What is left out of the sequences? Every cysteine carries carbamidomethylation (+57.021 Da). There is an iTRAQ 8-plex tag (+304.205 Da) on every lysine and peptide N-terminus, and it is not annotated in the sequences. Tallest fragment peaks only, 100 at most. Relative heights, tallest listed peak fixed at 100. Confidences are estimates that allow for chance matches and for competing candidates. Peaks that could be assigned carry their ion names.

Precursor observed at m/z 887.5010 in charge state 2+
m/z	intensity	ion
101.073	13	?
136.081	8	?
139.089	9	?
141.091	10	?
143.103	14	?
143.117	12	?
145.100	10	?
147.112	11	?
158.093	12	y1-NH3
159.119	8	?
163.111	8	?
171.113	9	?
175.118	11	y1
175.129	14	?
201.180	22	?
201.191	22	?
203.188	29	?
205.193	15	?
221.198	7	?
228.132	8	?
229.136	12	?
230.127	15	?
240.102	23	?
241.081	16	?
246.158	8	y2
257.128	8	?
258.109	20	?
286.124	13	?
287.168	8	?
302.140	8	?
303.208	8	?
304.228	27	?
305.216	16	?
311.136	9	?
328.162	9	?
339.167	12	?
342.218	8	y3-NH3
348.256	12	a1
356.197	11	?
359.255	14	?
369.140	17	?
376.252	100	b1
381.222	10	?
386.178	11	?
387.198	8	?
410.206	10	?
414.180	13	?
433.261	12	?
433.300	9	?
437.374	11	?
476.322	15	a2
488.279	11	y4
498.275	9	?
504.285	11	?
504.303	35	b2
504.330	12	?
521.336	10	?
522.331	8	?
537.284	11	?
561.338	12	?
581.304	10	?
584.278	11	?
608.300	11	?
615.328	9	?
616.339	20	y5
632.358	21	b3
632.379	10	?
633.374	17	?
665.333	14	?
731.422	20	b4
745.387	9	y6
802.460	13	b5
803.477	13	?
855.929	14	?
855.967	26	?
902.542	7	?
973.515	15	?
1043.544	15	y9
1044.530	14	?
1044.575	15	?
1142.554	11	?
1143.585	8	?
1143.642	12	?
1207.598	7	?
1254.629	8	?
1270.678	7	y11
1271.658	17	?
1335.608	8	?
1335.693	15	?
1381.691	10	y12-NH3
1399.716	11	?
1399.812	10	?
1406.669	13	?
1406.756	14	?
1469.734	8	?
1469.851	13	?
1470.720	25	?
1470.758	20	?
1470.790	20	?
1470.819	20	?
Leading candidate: AQQVAVQEQEIAR (prob. 99%)
Modified residues: only the fixed ones | Precursor mass error: +10.5 ppm | Intensity explained: 24% | Order taken from the database: V6-Q7, E10-I11

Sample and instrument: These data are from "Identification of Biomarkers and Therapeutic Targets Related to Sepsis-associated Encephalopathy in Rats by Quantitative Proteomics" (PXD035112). The biological material was derived from Rattus norvegicus. The sample: strain: Sprague-Dawley; material: whole brain tissue; time: 24 h after surgery; mixed groups: cecal ligation and puncture sepsis and sham surgery. Enzyme: trypsin. The spectra were recorded on TripleTOF 5600.